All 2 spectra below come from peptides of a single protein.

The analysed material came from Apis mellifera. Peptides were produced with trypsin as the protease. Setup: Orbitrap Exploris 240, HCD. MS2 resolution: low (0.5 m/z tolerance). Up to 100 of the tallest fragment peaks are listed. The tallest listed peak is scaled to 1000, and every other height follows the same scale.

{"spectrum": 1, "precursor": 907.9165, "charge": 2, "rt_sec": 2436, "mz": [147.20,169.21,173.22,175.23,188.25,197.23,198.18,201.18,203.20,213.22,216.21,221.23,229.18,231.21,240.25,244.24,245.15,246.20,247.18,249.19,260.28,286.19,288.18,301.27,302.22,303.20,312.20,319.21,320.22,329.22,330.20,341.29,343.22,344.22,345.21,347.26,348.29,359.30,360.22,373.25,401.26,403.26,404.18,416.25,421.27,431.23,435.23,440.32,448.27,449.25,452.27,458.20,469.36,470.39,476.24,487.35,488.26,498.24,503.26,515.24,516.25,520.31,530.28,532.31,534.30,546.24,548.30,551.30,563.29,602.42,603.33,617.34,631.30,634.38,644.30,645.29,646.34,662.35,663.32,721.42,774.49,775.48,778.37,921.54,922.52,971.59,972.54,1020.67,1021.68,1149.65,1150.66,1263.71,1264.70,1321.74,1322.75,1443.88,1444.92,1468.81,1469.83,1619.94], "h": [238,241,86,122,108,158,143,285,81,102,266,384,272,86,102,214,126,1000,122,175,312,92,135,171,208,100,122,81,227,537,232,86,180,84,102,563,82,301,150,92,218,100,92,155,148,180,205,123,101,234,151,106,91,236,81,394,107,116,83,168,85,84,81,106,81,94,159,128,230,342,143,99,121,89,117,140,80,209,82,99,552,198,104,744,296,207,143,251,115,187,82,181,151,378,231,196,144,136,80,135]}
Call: MNTFGDEVFGDDQVLK (99%)
Fragment assignments:
y1: 147.20
y2: 260.28
y3: 359.30
y4: 487.35
y5: 602.42
y7: 774.49
y8: 921.54
y9: 1020.67
y10: 1149.65
y11: 1264.70
y12: 1321.74
y13: 1468.81
b2: 246.20
b3: 347.26
b5: 551.30
y3-H2O: 341.29
y4-H2O: 469.36
y4-NH3: 470.39
b2-NH3: 229.18
b3-H2O: 329.22
b4-H2O: 476.24
b5-NH3: 534.30
b7-NH3: 778.37
a3: 319.21
y4 isotope: 488.26
y5 isotope: 603.33
y7 isotope: 775.48
y8 isotope: 922.52
y9 isotope: 1021.68
y10 isotope: 1150.66
y12 isotope: 1322.75
y13 isotope: 1469.83

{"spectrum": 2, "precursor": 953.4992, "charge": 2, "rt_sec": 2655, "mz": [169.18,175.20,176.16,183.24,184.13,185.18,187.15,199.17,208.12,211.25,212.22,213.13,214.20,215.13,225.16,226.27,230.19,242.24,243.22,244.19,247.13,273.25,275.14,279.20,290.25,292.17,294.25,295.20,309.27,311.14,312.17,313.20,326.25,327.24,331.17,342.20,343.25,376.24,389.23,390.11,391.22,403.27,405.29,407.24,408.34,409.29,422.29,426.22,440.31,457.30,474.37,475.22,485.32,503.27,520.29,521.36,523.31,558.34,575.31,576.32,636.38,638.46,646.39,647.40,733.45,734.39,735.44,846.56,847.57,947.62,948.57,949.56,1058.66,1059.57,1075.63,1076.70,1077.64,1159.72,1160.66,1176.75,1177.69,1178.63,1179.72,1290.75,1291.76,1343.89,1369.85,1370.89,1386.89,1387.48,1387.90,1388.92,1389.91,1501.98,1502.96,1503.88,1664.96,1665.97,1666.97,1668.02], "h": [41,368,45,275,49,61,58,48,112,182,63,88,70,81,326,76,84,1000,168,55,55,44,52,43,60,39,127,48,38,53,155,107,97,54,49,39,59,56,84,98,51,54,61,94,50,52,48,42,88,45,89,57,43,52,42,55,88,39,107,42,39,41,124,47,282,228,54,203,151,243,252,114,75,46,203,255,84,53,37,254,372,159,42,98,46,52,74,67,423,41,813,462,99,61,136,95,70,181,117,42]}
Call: LQYDPLTQTISATALDR (99%)
Fragment assignments:
y1: 175.20
y2: 290.25
y3: 403.27
y4: 474.37
y5: 575.31
y6: 646.39
y7: 733.45
y8: 846.56
y9: 947.62
y10: 1075.63
y11: 1176.75
y13: 1386.89
y14: 1501.98
y15: 1664.96
b2: 242.24
b3: 405.29
b4: 520.29
b14: 1503.88
y2-NH3: 273.25
y4-NH3: 457.30
y5-NH3: 558.34
y10-NH3: 1058.66
y11-NH3: 1159.72
y13-NH3: 1369.85
b2-NH3: 225.16
b4-NH3: 503.27
y5 isotope: 576.32
y6 isotope: 647.40
y10-NH3 isotope: 1059.57
y11-NH3 isotope: 1160.66
y13-NH3 isotope: 1370.89

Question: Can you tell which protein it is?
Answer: Laminin subunit gamma-1 (LOC409474, A0A7M7MQZ9).